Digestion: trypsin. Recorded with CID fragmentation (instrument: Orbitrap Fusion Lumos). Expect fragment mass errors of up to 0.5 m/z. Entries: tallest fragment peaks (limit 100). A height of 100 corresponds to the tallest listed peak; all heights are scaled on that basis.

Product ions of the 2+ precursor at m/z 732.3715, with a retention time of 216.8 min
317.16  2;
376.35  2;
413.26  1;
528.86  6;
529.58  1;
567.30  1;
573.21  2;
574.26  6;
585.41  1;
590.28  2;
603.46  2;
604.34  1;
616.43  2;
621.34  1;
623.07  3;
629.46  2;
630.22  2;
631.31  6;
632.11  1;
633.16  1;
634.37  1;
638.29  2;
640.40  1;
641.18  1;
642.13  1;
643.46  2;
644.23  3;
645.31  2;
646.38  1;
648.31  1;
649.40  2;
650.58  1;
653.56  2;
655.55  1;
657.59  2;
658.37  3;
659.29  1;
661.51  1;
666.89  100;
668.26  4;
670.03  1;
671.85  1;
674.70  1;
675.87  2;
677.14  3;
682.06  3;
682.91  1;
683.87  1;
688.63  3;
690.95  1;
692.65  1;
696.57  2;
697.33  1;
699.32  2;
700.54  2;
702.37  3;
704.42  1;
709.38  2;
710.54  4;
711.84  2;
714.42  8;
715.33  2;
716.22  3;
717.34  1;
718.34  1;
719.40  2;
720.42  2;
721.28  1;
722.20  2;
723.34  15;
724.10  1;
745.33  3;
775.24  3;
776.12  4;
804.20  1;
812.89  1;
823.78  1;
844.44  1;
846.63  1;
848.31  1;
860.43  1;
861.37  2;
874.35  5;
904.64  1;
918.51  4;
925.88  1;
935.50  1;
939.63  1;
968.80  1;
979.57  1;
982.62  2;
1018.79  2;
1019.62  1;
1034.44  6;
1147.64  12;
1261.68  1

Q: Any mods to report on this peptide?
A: Yes. Modification entry: a TMT 6/10/11-plex tag on the N-terminus and carbamidomethylation on C6.

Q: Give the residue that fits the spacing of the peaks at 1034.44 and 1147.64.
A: It works out to 113.20, which fits leucine or isoleucine (L/I) (residue mass 113.08).

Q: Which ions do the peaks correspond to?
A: 702.37 y6-NH3, 723.34 prec-H2O^2, 745.33 b4, 874.35 b5, 1034.44 b6, 1147.64 b7

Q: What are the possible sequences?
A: (+229.16)-WLSEEC(+57.02)INAI
Match probability: 99%

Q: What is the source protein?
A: Enoyl-CoA delta isomerase 2 (Eci2, Q5XIC0), residues 372 to 381 (not unique: other genes encoding it, 1).

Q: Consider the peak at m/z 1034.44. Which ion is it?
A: m/z 1034.44 represents b6, namely the first 6 residues (WLSEEC), charge 1+.